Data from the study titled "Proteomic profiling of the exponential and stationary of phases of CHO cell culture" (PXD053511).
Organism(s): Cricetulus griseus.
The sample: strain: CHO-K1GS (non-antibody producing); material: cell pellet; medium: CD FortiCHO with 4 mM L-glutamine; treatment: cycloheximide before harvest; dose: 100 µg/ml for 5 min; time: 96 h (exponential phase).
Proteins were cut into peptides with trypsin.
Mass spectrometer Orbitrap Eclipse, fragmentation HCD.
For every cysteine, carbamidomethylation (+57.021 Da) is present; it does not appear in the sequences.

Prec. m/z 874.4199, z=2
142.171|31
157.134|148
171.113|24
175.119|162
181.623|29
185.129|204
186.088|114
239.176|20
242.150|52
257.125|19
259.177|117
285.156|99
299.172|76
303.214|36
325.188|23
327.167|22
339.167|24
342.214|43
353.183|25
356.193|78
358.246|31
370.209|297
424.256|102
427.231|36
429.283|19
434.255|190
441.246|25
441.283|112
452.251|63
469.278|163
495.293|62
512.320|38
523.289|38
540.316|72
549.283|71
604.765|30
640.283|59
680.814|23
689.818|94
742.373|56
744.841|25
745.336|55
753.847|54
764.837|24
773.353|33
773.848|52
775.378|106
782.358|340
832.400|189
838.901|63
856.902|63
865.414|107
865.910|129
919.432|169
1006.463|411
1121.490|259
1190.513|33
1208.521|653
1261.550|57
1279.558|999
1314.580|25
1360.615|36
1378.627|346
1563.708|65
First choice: ALGQVASDSSGPEDMKR 0.99
Modified residues: none
Chemical formula: C70H118N22O28S
Monoisotopic mass: 1746.8207 Da
Precursor error: +2.6 ppm
Matched intensity: 91%
Bond coverage: 15 of 16
Precursor neutral mass: 1746.825 Da
Peak labels: 157.134: a2, 171.113: int. LG, 175.119: y1, 185.129: b2, 186.088: int. GQ, 242.150: b3, 285.156: int. GQV, 299.172: int. LGQ, 303.214: y2, 342.214: a4, 353.183: b4-17, 356.193: int. GQVA, 370.209: b4, 434.255: y3, 441.283: a5, 452.251: b5-17, 469.278: b5, 512.320: a6, 523.289: b6-17, 540.316: b6, 549.283: y4, 604.765: y11(2+), 640.283: y12(2+), 680.814: y13-18(2+), 689.818: y13(2+), 742.373: b8, 744.841: y14-18(2+), 745.336: y14-17(2+), 753.847: y14(2+), 773.353: y15-18(2+), 773.848: y15-17(2+), 775.378: y6, 782.358: y15(2+), 832.400: y7, 838.901: y16(2+), 865.414: precursor-18(2+), 865.910: precursor-17(2+), 919.432: y8, 1006.463: y9, 1121.490: y10, 1190.513: y11-18, 1208.521: y11, 1261.550: y12-18, 1279.558: y12, 1314.580: b14, 1360.615: y13-18, 1378.627: y13, 1563.708: y15